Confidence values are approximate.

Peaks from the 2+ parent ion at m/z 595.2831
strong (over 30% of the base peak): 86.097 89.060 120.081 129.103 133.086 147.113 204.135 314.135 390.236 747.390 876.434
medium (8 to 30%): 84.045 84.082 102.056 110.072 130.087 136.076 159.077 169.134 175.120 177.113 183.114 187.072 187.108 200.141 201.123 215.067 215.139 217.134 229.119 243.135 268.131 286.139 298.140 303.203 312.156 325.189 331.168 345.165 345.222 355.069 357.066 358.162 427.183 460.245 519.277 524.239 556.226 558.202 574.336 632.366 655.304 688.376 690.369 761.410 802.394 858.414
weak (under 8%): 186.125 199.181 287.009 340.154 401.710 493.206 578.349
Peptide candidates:
1. (+27.99)-DAVEDLESVGK, 85%
2. something else, 15%
Elemental formula: C49H80N12O22; Monoisotopic mass: 1188.5510 Da; Mass error: +0.5 ppm; Share of listed intensity explained: 56%; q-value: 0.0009; Protein: Dermcidin (DCD, P81605); Location: 86-96; Organism: Homo sapiens
Peak annotations:
147.113  y1
204.135  y2
303.203  y3
390.236  y4
519.277  y5
632.366  y6
747.390  y7
876.434  y8
215.067  b2
314.135  b3
558.202  b5
129.103  y1-H2O
130.087  y1-NH3
186.125  y2-H2O
187.108  y2-NH3
187.072  a2
286.139  a3
201.123  int VE-CO
215.139  int LE-CO
229.119  int VE
243.135  int LE
358.162  int EDL
84.045  imm. E-H2O
84.082  imm. K-NH3
86.097  imm. L/I
102.056  imm. E

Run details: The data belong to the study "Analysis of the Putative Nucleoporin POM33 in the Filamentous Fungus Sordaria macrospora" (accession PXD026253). The sample was prepared from Sordaria macrospora. Conditions of this sample: material: mycelium; medium: biomalt maize medium (BMM), liquid; time: 3 days growth; extract: anti-TagRFP-T pulldown, in-gel tryptic digest. The digesting enzyme was trypsin. Acquisition was done on Q Exactive HF. Fragment peaks have been charge-reduced to 1+ wherever their charge could be determined.